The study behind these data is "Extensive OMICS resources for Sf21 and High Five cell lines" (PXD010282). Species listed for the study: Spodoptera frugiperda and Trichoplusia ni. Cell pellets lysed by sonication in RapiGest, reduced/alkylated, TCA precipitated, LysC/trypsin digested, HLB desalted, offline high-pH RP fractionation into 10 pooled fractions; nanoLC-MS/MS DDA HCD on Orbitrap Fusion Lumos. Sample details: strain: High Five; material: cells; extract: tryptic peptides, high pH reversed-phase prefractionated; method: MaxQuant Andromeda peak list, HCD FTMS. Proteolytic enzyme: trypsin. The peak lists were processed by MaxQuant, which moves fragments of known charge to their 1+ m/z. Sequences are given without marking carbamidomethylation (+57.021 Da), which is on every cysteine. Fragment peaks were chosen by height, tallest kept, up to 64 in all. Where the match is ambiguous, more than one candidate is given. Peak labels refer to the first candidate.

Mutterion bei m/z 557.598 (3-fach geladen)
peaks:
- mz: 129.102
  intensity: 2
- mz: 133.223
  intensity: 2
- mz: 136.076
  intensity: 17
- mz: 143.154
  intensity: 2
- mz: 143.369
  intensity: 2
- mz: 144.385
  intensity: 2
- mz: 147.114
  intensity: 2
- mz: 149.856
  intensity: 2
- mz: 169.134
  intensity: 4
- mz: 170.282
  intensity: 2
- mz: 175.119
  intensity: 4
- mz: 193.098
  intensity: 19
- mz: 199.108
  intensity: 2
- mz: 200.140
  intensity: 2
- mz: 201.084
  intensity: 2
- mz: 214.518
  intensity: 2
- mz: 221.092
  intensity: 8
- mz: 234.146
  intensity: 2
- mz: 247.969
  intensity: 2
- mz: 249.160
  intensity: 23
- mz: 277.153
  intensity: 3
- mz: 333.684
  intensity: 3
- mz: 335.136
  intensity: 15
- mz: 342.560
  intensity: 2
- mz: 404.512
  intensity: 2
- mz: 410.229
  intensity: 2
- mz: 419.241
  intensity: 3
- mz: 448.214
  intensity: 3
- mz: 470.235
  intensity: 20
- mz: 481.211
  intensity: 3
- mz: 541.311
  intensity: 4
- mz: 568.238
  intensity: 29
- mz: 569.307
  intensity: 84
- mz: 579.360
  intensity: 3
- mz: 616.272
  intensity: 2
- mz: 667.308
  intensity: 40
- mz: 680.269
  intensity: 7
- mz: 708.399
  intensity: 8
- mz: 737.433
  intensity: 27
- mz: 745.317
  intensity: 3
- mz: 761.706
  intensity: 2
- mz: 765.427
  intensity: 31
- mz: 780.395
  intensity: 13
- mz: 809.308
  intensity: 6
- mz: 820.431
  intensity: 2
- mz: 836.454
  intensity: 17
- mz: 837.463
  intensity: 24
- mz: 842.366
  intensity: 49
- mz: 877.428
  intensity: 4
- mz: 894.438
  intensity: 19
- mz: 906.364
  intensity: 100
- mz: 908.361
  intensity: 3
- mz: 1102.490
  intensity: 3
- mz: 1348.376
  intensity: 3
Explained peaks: 175.119 (y1 +R); 680.269 (y5); 809.308 (y6 +E); 906.364 (y7 +P); 1102.490 (y9 +PV); 470.235 (b4); 569.307 (b5 +V); 333.684 (b6 2+ +P); 765.427 (b7 +V); 616.272 (y5-CH4SO); 745.317 (y6-CH4SO); 842.366 (y7-CH4SO); 541.311 (a5); 737.433 (a7)
Match: RSPEVPVPEM(ox)NEDR (99%)
PTMs: oxidation on M10 | Elemental formula: C68H111N21O26S | Calculated monoisotopic mass: 1669.7730 Da | Matched intensity: 54% | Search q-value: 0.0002 | Precursor neutral mass: 1669.772 Da | Order not shown by the fragments: R1-E4, M10-D13